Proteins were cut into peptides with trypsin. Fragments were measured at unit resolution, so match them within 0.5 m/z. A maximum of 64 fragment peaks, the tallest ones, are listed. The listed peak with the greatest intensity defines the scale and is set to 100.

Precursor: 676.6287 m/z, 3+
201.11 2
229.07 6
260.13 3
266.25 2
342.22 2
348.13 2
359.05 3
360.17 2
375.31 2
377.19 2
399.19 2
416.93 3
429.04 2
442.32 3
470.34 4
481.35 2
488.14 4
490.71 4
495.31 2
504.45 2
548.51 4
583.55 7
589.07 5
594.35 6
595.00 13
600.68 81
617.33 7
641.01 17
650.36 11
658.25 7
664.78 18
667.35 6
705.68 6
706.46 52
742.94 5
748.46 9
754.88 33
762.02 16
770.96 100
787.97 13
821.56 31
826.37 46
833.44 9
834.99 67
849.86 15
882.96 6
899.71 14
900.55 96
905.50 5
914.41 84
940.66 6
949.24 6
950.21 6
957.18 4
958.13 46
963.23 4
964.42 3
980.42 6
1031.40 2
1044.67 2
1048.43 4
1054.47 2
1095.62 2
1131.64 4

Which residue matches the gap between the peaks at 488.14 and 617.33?
Gap of 129.19 observed, consistent with residue mass 129.04 for glutamate (E).

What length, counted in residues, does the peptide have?
The peptide has 17 residues.

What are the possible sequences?
1) LDMQEMNADFYSFSGHK(+8) [0.99]

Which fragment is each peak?
770.96 y13^2 | 900.55 y15^2 | 600.68 y15^3 | 834.99 y14^2 | 706.46 y12^2 | 958.13 y16^2 | 641.01 y11^2 | 762.02 y13-H2O^2 | 787.97 b13-H2O^2 | 833.44 y7 | 748.46 b6 | 583.55 y5 | 617.33 b5 | 229.07 b2 | 980.42 y8 | 470.34 b4-H2O | 548.51 y9^2 | 488.14 b4 | 1048.43 b9 | 1095.62 y9

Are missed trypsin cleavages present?
Missed sites: 0.

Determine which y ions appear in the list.
y5, y7, y8, y9, y11, y12, y13, y14, y15 and y16.